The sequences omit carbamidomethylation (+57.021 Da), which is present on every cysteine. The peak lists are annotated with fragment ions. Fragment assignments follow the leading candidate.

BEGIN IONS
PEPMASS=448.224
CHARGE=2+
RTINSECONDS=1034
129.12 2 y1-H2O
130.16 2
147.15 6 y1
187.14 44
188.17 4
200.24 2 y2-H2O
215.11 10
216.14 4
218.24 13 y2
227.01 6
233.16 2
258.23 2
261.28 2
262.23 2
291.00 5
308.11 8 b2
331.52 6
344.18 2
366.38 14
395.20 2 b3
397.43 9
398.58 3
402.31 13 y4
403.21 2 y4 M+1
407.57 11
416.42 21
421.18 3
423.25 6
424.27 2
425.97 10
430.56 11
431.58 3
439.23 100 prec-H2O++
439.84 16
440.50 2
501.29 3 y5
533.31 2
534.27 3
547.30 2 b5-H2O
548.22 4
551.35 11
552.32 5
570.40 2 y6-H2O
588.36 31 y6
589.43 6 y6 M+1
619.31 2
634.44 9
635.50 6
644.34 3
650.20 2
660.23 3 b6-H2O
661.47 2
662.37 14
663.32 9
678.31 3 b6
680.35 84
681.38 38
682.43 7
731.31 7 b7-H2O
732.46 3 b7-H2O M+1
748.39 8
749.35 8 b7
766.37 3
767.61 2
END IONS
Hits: {"CM[Oxidation]SVAIAK": 0.99}
Modified residues: oxidation on M2 | Formula: C36H66N10O12S2 | Matched intensity: 34% | From protein: Glycerol kinase, glycosomal (GK, Q9NJP9) | Protein positions: 57-64 | Organism: Trypanosoma brucei | Order not fixed by the main ion series: C1-M2, A5-I6

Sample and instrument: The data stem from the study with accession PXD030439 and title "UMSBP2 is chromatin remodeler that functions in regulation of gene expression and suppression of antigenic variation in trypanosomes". Source species: Trypanosoma brucei. Proteolytic enzyme: trypsin. The mass spectrometer used was LTQ Orbitrap, with CID as the fragmentation method. MS2 resolution: low (0.5 m/z tolerance).